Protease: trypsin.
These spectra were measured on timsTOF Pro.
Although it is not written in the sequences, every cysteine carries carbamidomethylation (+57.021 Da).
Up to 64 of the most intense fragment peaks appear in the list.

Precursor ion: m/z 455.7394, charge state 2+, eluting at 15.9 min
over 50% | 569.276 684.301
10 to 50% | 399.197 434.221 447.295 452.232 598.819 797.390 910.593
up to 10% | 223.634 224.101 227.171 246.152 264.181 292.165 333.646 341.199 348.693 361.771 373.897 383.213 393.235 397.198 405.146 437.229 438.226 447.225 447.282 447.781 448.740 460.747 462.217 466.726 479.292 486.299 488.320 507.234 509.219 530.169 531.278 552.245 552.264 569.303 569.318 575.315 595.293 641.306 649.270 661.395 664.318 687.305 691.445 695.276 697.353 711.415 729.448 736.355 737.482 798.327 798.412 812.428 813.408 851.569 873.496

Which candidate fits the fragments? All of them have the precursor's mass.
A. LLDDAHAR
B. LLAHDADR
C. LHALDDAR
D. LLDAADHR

A, i.e. LLDDAHAR.

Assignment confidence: 0.99
Labelled peaks: y2 = 246.152, y3 = 383.213, y5 = 569.276, y6 = 684.301, y7 = 797.390, y7++ = 399.197, b2 = 227.171, b7 = 736.355, y4-NH3 = 437.229, y5-NH3 = 552.245, y6-H2O++ = 333.646, p-NH3++ = 447.225